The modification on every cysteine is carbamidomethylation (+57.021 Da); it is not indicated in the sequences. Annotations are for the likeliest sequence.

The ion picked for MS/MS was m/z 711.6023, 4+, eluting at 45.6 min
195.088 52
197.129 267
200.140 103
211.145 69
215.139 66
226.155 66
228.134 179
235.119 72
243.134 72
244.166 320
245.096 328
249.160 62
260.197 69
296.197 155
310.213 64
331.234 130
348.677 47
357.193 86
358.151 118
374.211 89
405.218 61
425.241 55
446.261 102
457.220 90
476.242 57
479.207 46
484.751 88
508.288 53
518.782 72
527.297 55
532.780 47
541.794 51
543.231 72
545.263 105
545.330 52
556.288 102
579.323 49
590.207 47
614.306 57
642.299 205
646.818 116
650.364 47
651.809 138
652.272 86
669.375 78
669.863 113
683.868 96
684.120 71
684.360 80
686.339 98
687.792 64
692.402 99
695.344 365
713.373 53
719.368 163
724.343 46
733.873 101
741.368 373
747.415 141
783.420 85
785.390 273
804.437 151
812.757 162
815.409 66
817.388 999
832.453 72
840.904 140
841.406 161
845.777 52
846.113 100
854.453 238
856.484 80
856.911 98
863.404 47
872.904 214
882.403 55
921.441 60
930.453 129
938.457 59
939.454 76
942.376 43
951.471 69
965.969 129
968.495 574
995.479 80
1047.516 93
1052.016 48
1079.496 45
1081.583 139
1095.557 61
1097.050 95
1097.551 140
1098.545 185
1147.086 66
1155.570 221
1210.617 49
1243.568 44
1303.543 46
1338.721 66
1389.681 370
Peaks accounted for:
- y2, 260.197
- y3, 331.234
- y4, 446.261
- y5, 545.330
- y6, 692.402
- y10, 1098.545
- y11, 1155.570
- y12(2+), 646.818
- y13, 1389.681
- y13(2+), 695.344
- y15(2+), 817.388
- y15(3+), 545.263
- y17(2+), 938.457
- y18(2+), 995.479
- y19(2+), 1052.016
- b5, 543.231
- b6, 642.299
- b7, 741.368
- b8, 854.453
- b9, 968.495
- b9(2+), 484.751
- b10, 1081.583
- b11, 1210.617
- b18(2+), 930.453
- y13-18(2+), 686.339
- y15-64(2+), 785.390
- y16-18(2+), 872.904
- b7-17, 724.343
- b9-17, 951.471
- b9-17(2+), 476.242
- b10-17(2+), 532.780
- b18-18(2+), 921.441
- a6, 614.306
- a7, 713.373
- internal GH, 195.088
- internal LN-28, 200.140
- internal LE-28, 215.139
- internal LN, 228.134
- internal PH, 235.119
- internal LE, 243.134
- internal PM(+15.99), 245.096
- internal YGH, 358.151
- internal YGHV, 457.220
- internal PM(+15.99)PH, 479.207
Rank 1: GQYGHVVLNLEPM(+15.99)PHGGGYEFVDAIK, very strong
PTMs: oxidation on M13 | Chemical formula: C129H191N33O38S | Calculated mass: 2842.3749 Da | Mass error: +1.8 ppm | Matched intensity: 58% | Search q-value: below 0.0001 | Source protein: Elongation factor G (fusA, Q0K4Z4) | Protein positions: 511-536 | Neutral mass: 2842.380 Da | Residues whose order the peaks leave open: G1-H5, P12-M13, Y19-E20, I25-K26

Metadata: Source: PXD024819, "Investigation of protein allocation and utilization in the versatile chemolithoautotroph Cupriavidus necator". Source species: Cupriavidus necator H16. Recorded for this sample: strain: H16 (DSM 428); genome: GCA_000009285.2; material: whole cells; setting: chemostat steady state; medium: minimal medium, ammonium limitation (fructose carbon source); dilution rate: 0.25 per hour. Digestion protease: trypsin. These are HCD spectra acquired on Q Exactive HF.